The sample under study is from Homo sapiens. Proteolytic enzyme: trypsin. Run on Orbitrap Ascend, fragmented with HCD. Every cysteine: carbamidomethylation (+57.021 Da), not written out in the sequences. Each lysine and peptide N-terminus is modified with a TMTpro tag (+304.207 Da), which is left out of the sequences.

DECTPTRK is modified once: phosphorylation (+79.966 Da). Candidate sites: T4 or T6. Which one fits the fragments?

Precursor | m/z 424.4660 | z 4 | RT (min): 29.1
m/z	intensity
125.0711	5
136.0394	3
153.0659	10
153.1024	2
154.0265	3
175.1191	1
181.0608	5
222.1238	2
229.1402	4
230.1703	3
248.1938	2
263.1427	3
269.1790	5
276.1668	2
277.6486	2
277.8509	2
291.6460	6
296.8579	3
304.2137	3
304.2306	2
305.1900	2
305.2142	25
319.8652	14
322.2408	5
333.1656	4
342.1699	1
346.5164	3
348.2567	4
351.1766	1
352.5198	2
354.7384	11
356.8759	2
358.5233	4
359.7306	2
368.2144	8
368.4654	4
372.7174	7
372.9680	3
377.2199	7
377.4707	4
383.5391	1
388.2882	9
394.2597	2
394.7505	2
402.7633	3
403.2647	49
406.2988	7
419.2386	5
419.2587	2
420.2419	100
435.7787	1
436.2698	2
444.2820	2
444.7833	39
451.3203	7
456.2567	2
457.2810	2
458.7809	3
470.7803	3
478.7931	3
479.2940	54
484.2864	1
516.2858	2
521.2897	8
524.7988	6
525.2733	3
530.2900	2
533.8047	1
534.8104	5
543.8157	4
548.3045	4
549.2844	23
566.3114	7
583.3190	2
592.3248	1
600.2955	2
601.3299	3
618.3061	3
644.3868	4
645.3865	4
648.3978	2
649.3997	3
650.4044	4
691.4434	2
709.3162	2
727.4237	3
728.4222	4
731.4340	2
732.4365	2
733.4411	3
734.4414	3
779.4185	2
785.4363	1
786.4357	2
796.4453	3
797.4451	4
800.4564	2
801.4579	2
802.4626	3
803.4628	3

T4, not T6, is consistent with y(4)(3+) at 269.1790, y(3)(2+) at 354.7384 and y(4)(2+) at 403.2647. The modification sits at T4, so the peptide is DECT[+79.9663]PTRK.

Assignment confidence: 99%
Peak assignments: 269.1790 -> y(4)(3+) | 304.2137 -> y(2)(2+) | 305.2142 -> intact tag | 354.7384 -> y(3)(2+) | 394.2597 -> y(4)-18(2+) | 394.7505 -> y(4)-17(2+) | 403.2647 -> y(4)(2+) | 420.2419 -> b(1) | 444.7833 -> y(5)-98(2+) | 451.3203 -> y(1) | 521.2897 -> a(2) | 524.7988 -> y(6)-98(2+) | 549.2844 -> b(2) | 691.4434 -> y(3)-17 | 709.3162 -> b(3)